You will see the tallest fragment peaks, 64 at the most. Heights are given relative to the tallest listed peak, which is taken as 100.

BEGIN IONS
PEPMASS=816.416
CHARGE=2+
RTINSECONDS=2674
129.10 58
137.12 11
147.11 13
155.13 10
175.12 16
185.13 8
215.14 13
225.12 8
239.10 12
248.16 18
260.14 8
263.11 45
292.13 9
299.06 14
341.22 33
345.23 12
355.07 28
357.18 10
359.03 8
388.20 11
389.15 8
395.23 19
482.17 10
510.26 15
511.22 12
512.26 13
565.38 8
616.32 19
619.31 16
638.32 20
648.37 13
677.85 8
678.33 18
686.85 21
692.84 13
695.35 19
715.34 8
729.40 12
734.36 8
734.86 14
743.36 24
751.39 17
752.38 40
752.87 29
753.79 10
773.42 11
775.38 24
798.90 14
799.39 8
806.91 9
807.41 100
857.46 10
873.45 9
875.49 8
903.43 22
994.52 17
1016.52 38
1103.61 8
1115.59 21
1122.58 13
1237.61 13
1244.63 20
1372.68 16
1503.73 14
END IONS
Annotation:
m/z 147.11: y1
m/z 248.16: y2
m/z 395.23: y3
m/z 510.26: y4
m/z 638.32: y5
m/z 775.38: y6
m/z 903.43: y7
m/z 1016.52: y8
m/z 1115.59: y9
m/z 1244.63: y10
m/z 1372.68: y11
m/z 686.85: y11++
m/z 1503.73: y12
m/z 260.14: b2
m/z 388.20: b3
m/z 616.32: b5
m/z 729.40: b6
m/z 857.46: b7
m/z 994.52: b8
m/z 1122.58: b9
m/z 1237.61: b10
m/z 619.31: b10++
m/z 692.84: b11++
m/z 743.36: b12++
m/z 129.10: y1-H2O
m/z 677.85: y11-H2O++
m/z 678.33: y11-NH3++
m/z 734.36: b12-H2O++
m/z 734.86: b12-NH3++
m/z 807.41: parent-H2O++
m/z 341.22: int. VLQ
m/z 357.18: int. QEV
m/z 389.15: int. MQE
Likeliest peptide: KMQEVLQHQDFTK
Match confidence: firm
PTMs: none; Chemical formula: C71H114N20O22S; Calculated mass: 1630.8137 Da; Intensity explained: 60%; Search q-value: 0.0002; From protein: AT21416p (Past1, Q8T8W3); Taxon: Drosophila melanogaster

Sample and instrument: This sample is of Drosophila melanogaster origin. Protein cleavage by trypsin. Run on Q Exactive Plus, fragmented with HCD.